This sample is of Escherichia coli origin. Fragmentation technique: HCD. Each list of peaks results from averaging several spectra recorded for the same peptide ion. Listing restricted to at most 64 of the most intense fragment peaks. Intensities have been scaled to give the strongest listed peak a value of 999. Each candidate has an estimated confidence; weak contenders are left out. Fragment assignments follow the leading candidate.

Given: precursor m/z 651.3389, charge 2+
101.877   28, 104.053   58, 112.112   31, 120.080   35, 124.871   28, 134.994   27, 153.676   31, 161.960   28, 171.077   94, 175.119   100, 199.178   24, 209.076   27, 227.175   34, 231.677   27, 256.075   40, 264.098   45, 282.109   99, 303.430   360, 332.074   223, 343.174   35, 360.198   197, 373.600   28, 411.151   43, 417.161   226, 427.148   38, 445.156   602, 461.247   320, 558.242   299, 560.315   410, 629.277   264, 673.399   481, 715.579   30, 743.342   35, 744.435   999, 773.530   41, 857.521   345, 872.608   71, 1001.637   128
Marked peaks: 175.12 y1, 360.20 y3, 461.25 y4, 560.32 y5, 673.40 y6, 744.44 y7, 857.52 y8, 332.07 b3, 445.16 b4, 558.24 b5, 629.28 b6, 343.17 y3-NH3, 427.15 b4-H2O, 417.16 a4, 199.18 internal-LL-CO, 227.18 internal-LL, 104.05 imm(M)
Proposed peptide: C[Pyro-carbamidomethyl]GMLLALVTGQR (99%)
PTMs: cyclised carbamidomethylation on C1
Calculated monoisotopic mass: 1300.6632 Da
Intensity explained: 79%